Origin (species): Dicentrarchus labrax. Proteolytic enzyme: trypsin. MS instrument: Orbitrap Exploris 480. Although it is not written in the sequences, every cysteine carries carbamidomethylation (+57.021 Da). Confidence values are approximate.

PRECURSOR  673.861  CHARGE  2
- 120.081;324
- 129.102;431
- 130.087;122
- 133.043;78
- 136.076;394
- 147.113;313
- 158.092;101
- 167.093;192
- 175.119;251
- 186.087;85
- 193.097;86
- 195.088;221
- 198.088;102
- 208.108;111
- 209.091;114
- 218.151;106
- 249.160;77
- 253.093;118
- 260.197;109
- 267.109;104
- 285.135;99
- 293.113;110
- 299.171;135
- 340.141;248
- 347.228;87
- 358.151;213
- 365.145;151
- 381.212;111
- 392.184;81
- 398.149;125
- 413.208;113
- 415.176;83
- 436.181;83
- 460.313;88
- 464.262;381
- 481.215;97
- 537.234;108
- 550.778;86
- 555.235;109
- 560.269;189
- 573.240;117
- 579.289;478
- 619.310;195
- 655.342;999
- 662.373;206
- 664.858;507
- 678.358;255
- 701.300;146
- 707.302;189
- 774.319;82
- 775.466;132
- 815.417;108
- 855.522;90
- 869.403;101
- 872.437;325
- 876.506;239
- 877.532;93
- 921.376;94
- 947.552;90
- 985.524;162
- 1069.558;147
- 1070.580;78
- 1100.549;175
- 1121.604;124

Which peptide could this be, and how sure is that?
QPSSATISDLSLK
Confidence: 0.99

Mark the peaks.
y1-H2O (129.102); y1-NH3 (130.087); y1 (147.113); b2-H2O (208.108); b2-NH3 (209.091); y2 (260.197); y3 (347.228); y4 (460.313); b6-NH3 (555.235); y6 (662.373); p-H2O²⁺ (664.858); y7 (775.466); b9-H2O (869.403); y8 (876.506); y9 (947.552); y11 (1121.604)

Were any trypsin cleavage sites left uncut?
No.

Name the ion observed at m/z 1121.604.
The annotation at m/z 1121.604 is y11, which stands for the last 11 residues (SSATISDLSLK), charge 1+.

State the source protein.
Serpin peptidase inhibitor, clade A (alpha-1 antiproteinase, antitrypsin), member 10b (serpina10b, A0A8C4EM21), residues 50 to 62.